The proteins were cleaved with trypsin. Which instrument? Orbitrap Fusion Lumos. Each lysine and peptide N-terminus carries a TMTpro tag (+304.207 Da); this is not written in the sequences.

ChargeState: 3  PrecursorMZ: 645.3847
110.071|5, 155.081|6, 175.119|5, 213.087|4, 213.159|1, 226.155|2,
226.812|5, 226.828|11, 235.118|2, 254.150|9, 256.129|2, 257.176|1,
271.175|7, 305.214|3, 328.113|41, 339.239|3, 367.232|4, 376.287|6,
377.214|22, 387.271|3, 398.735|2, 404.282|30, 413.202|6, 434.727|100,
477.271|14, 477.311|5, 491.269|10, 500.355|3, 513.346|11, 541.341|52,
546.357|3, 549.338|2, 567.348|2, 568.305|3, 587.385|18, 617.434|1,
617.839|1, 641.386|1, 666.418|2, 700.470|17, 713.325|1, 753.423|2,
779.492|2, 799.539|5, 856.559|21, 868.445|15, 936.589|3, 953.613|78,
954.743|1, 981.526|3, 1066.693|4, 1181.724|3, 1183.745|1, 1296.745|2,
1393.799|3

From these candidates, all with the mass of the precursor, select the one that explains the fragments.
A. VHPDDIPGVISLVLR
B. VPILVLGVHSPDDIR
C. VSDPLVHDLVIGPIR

Option A, VHPDDIPGVISLVLR. Matched b and y ions stand at 24 for A, 2 for B and 2 for C.

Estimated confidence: 99%
Assigned peaks: y1 = 175.119; y3 = 387.271; y4 = 500.355; y5 = 587.385; y6 = 700.470; y7 = 799.539; y8 = 856.559; y9 = 953.613; y9^2+ = 477.311; y10 = 1066.693; y11 = 1181.724; y12 = 1296.745; y13 = 1393.799; b1 = 404.282; b2 = 541.341; b2^2+ = 271.175; b4 = 753.423; b4^2+ = 377.214; b5 = 868.445; b5^2+ = 434.727; b6 = 981.526; b6^2+ = 491.269; b8^2+ = 568.305; b9^2+ = 617.839; y9-NH3 = 936.589; a1 = 376.287; a2 = 513.346; internal PG = 155.081; internal PD = 213.087; internal VI = 213.159; internal HP = 235.118; internal PGV = 254.150; internal PDD = 328.113; internal IPGV = 367.232; internal PGVISL = 567.348; immonium H = 110.071; tag ion = 305.214